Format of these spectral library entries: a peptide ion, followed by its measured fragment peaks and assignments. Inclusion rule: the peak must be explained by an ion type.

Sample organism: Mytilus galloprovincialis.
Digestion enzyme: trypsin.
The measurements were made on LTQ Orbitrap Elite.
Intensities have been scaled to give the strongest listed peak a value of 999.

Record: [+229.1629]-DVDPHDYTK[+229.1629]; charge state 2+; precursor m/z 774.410
230.170; 739 (cleaved tag)
345.197; 586 (b1+)
350.146; 218 (internal DPH)
376.276; 250 (y1+)
444.266; 183 (b2+)
477.323; 190 (y2+)
559.293; 999 (b3+)
640.387; 332 (y3+)
755.414; 251 (y4+)
908.431; 251 (b6+)
989.526; 489 (y6+)
Certainty: high, 99%

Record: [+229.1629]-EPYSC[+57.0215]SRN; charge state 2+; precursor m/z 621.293
112.087; 69 (imm(R-NH3))
133.043; 181 (imm(C(cam)))
136.076; 148 (imm(Y))
230.170; 999 (cleaved tag)
272.135; 165 (y2-NH3+)
331.218; 566 (a1+)
348.155; 170 (internal PYS)
359.168; 78 (y3-NH3+)
359.212; 616 (b1+)
376.194; 55 (y3+)
456.265; 213 (b2+)
519.197; 58 (y4-NH3+)
536.227; 56 (y4+)
591.334; 152 (a3+)
606.231; 60 (y5-NH3+)
619.328; 250 (b3+)
623.256; 62 (y5+)
678.364; 72 (a4+)
688.349; 125 (b4-H2O+)
706.357; 179 (b4+)
786.320; 83 (y6+)
866.340; 348 (y7-NH3+)
883.371; 535 (y7+)
1241.576; 194 (prec+)
Certainty: high, 99%

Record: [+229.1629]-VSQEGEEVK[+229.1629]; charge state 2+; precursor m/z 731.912
230.170; 999 (cleaved tag)
301.244; 228 (a1+)
329.239; 165 (b1+)
376.276; 214 (y1+)
416.270; 89 (b2+)
475.344; 128 (y2+)
544.331; 45 (b3+)
604.387; 84 (y3+)
645.377; 49 (a4+)
673.367; 78 (b4+)
723.397; 51 (prec-NH3++)
790.448; 117 (y5+)
831.437; 48 (a6+)
859.431; 63 (b6+)
919.492; 75 (y6+)
988.474; 109 (b7+)
1087.543; 50 (b8+)
1134.576; 78 (y8+)
Certainty: high, 99%